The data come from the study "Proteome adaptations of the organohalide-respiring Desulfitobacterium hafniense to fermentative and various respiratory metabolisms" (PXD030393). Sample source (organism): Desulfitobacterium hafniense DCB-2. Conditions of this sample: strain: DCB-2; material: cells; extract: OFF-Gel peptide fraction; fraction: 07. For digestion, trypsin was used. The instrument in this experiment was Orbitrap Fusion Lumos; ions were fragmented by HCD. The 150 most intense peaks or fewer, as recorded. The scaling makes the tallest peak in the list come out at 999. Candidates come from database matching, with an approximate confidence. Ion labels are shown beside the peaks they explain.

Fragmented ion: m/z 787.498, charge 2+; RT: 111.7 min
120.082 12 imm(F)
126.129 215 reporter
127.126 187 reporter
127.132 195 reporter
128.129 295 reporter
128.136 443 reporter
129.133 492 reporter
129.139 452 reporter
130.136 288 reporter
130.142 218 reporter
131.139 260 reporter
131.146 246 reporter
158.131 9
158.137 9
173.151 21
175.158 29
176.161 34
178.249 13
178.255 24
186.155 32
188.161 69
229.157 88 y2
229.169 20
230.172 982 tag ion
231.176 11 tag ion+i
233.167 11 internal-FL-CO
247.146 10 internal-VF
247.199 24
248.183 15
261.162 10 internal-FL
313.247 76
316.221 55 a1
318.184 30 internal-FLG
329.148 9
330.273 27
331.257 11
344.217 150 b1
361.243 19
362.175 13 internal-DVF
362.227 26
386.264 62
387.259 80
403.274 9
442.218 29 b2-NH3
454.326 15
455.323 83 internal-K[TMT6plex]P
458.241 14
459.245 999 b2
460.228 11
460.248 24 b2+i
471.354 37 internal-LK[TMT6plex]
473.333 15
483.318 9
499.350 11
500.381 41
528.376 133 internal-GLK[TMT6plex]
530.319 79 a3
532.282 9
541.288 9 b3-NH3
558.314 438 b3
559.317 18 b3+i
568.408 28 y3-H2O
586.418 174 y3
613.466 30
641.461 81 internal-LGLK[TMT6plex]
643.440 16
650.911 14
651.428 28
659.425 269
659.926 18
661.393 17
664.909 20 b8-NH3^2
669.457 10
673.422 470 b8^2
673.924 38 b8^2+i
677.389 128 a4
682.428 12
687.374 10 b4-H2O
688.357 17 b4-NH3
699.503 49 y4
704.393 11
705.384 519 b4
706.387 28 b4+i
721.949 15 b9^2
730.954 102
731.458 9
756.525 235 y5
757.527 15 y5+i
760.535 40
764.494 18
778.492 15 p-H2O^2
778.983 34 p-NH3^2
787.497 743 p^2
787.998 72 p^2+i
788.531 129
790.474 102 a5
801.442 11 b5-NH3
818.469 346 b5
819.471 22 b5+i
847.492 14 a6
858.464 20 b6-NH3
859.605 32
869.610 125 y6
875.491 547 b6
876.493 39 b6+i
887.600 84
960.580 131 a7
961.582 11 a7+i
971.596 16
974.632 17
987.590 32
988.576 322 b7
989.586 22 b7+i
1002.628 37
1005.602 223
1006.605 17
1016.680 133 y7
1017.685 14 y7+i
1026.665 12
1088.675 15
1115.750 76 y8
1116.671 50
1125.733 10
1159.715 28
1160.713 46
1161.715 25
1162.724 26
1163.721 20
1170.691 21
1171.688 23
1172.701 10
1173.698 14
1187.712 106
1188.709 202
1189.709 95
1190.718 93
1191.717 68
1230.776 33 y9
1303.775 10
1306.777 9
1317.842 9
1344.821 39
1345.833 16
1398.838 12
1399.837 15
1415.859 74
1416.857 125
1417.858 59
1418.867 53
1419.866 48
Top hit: [TMT6plex]-NDVFLGLK[TMT6plex]PL (confident, 99%)
PTMs: a TMT 6/10/11-plex tag on the N-terminus and a TMT 6/10/11-plex tag on K8
Molecular formula: C69[13C]8H126N14[15N]2O18
Theoretical neutral mass: 1572.9645 Da
Explained intensity: 77%
Order not shown by the fragments: none